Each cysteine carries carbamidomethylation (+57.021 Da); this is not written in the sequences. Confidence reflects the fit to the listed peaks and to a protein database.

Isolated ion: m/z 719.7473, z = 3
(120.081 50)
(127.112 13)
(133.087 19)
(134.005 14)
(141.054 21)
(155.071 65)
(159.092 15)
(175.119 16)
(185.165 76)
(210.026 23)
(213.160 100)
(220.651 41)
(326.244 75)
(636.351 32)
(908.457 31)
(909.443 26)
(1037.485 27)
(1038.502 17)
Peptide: VLLVLLPLTSAEGSQGYLQR
Chance of being right: 90%
Runners-up: none found
Chemical formula: C98H165N25O29; Matched intensity: 50%; Precursor neutral mass: 2156.220 Da
Peak annotations:
(120.081 50) "?"
(127.112 13) "?"
(133.087 19) "?"
(134.005 14) "?"
(141.054 21) "?"
(155.071 65) "?"
(159.092 15) "?"
(175.119 16) "y1"
(185.165 76) "a2"
(210.026 23) "?"
(213.160 100) "b2"
(220.651 41) "?"
(326.244 75) "b3"
(636.351 32) "y5"
(908.457 31) "y8"
(909.443 26) "?"
(1037.485 27) "?"
(1038.502 17) "?"

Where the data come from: Protein digestion was performed with trypsin. MS used: Orbitrap Fusion. These are deconvoluted peaks, so an ion of higher charge, the precursor included, can appear at its 1+ m/z.